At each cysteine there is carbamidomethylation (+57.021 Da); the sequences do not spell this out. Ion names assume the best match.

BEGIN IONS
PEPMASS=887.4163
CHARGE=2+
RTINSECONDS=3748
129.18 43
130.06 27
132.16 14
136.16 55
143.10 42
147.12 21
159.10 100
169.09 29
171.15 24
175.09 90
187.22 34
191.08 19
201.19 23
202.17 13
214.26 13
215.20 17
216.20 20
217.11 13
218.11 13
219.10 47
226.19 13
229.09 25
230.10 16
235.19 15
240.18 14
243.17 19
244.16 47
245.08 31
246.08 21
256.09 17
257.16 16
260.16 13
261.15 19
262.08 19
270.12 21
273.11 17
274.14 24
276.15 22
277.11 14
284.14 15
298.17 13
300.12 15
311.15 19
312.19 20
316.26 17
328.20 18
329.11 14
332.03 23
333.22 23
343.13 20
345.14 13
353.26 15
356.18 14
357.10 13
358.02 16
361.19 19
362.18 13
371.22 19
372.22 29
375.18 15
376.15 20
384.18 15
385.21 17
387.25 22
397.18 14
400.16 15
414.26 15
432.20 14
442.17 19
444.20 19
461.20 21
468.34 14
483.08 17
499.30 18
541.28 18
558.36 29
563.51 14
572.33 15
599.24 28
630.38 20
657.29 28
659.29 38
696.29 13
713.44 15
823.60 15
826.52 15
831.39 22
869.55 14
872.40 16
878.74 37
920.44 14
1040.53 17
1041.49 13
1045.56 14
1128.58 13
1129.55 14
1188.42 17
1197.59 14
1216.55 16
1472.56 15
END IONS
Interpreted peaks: 175.09 = y1 | 136.16 = imm(Y) | 219.10 = b2 | 878.74 = parent-H2O 2+ | 558.36 = y5 | 274.14 = y2 | 332.03 = b3 | 387.25 = y3 | 444.20 = y4 | 191.08 = a2 | 541.28 = y5-NH3 | 483.08 = b4 | 1216.55 = b10 | 696.29 = b6
Best match: SMLEVNYPMENGIVR with a sodium ion in place of a proton (+21.982 Da) (unlocalised)
Conf.: probable, 90%
Protein match: Actin-related protein 2 (ACTR2, P61160)
Measured neutral mass: 1772.818 Da

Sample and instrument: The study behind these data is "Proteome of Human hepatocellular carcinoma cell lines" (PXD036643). Biological source: Homo sapiens. Sample conditions: run type: fraction series; strain: HCCLM3; material: cultured cells; health: hepatocellular carcinoma; medium: DMEM with 10% fetal bovine serum; extract: whole-cell lysate tryptic peptides, high-pH reversed-phase fractionated; fraction: 4. Peptides were produced with trypsin as the protease. Spectra were acquired by HCD fragmentation; the instrument was Q Exactive HF. Expect fragment mass errors of up to 0.5 m/z.